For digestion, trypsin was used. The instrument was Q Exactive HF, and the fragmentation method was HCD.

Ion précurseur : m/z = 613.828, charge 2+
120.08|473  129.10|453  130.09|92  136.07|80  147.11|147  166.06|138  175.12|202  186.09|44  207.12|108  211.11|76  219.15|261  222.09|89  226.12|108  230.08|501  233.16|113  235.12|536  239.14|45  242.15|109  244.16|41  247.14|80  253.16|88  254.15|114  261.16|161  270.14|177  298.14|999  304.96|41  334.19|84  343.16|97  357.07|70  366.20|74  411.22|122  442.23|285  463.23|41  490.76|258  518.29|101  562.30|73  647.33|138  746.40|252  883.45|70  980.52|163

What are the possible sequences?
1. VFPHVEVGTNK (confidence 0.99)

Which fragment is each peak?
147.11,y1 +K
261.16,y2 +N
518.29,y5 +VGT
647.33,y6 +E
746.40,y7 +V
883.45,y8 +H
442.23,y8(2+)
980.52,y9 +P
490.76,y9(2+)
247.14,b2 +VF
129.10,y1-H2O
130.09,y1-NH3
219.15,a2
334.19,internal PHV
463.23,internal PHVE
562.30,internal PHVEV
120.08,imm(F)